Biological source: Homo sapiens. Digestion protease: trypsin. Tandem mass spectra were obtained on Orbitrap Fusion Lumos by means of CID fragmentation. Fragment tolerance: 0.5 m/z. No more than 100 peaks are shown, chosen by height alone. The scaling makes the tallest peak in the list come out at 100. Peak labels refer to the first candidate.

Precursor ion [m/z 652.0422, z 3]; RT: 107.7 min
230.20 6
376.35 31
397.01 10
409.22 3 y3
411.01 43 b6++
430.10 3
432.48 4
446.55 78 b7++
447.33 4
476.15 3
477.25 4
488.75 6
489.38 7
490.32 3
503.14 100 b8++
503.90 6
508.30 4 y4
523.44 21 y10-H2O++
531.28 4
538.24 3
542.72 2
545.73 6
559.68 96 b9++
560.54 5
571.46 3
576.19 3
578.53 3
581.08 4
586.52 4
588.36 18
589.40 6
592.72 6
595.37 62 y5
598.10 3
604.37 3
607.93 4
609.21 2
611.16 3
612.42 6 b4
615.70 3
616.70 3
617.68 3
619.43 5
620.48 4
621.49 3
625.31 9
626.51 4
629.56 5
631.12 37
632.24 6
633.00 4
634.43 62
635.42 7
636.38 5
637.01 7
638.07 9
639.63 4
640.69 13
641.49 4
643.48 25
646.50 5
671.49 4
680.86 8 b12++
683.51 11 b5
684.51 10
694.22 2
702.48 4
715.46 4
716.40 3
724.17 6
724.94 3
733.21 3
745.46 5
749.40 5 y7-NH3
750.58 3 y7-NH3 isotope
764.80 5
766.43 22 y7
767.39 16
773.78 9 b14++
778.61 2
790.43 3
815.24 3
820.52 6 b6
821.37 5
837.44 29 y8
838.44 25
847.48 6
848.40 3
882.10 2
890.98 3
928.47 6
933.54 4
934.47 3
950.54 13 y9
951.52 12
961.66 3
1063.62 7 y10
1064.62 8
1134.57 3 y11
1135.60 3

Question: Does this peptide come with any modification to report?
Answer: Yes, it bears a TMT 6/10/11-plex tag on the N-terminus and oxidation on M15.

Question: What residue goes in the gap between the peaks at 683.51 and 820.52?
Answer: Between the peaks lies a gap of 137.01, matching histidine (H), for which the residue mass is 137.06.

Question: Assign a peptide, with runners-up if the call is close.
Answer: (+229.16)-VLLGAHALLANGSVM(+15.99)SR (high, 99%)

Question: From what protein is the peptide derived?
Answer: Translation initiation factor eIF2B subunit delta (EIF2B4, Q9UI10), residues 401 to 417.

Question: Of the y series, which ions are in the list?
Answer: y3, y4, y5, y7, y8, y9, y10 and y11.

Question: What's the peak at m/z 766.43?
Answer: m/z 766.43 is due to y7, that is, the last 7 residues (NGSVMSR), charge 1+.